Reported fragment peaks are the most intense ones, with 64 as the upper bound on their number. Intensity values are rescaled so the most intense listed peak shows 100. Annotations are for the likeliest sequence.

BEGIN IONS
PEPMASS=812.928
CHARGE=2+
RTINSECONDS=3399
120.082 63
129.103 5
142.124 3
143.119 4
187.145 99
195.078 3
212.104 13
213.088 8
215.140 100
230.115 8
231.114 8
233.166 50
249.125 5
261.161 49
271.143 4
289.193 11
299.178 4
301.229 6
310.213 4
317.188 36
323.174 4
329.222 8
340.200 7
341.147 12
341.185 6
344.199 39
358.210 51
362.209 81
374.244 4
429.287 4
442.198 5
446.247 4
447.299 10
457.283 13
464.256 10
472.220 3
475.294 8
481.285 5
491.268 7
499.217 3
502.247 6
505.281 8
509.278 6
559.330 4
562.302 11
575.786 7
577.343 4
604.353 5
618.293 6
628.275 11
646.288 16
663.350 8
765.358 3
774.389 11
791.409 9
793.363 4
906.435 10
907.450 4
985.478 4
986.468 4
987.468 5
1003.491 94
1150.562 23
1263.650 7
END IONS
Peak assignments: 261.161 -> y2, 358.210 -> y3, 505.281 -> y4, 562.302 -> y5, 663.350 -> y6, 791.409 -> y7, 906.435 -> y8, 1003.491 -> y9, 502.247 -> y9 2+, 1150.562 -> y10, 575.786 -> y10 2+, 1263.650 -> y11, 215.140 -> b2, 362.209 -> b3, 475.294 -> b4, 129.103 -> y1-H2O, 340.200 -> y3-H2O, 341.185 -> y3-NH3, 774.389 -> y7-NH3, 985.478 -> y9-H2O, 986.468 -> y9-NH3, 344.199 -> b3-H2O, 457.283 -> b4-H2O, 604.353 -> b5-H2O, 187.145 -> a2, 447.299 -> a4, 212.104 -> PN internal, 213.088 -> PN[+0.9840] internal, 230.115 -> QT internal, 341.147 -> PN[+0.9840]Q internal, 374.244 -> LFL internal, 442.198 -> PN[+0.9840]QT internal, 499.217 -> PN[+0.9840]QTG internal, 646.288 -> PN[+0.9840]QTGF internal, 120.082 -> F immonium, 987.468 -> y9-NH3 13C
Peptide call: TLFLFPN[+0.9840]QTGFPNK
Reliability: 95%
PTMs: deamidation on N7 | Molecular formula: C78H113N17O21 | Intensity explained: 78% | Cleavages seen: 11 of 13 | Source protein: Brevican core protein (BCAN, Q96GW7) | Protein positions: 331-344 | Taxon: Homo sapiens | Observed mass: 1623.841 Da | Residues whose order the peaks leave open: T1-L2, N13-K14

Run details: This sample is of Homo sapiens origin. The peptides result from digestion with trypsin. Fragment ions were generated by HCD.